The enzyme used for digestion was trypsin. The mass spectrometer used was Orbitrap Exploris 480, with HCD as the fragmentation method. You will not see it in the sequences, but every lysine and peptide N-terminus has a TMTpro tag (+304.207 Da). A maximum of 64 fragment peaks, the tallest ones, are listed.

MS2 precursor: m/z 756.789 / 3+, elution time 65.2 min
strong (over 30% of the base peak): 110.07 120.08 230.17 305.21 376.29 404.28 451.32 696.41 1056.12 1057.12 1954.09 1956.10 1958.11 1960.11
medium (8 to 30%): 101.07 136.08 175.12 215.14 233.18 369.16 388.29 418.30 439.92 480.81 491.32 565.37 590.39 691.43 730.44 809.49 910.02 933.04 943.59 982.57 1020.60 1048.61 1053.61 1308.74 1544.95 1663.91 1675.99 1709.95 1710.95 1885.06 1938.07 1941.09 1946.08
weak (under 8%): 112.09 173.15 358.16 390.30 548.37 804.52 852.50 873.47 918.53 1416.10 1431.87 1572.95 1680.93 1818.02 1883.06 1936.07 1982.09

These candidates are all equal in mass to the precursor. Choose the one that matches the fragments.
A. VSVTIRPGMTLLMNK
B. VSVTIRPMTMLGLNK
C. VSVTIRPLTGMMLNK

VSVTIRPGMTLLMNK, choice A.

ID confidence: 98%
Interpreted peaks: 305.21 whole tag; 451.32 y1; 404.28 b1; 376.29 a1; 696.41 y3; 943.59 b6-NH3; 565.37 y2; 809.49 y4; 491.32 b2; 691.43 b4; 730.44 b11 2+; 1544.95 a12; 933.04 y14 2+; 1308.74 y9; 590.39 b3; 480.81 b6 2+; 804.52 b5; 1818.02 b14; 1572.95 b12; 852.50 b13 2+; 112.09 Imm-R-NH3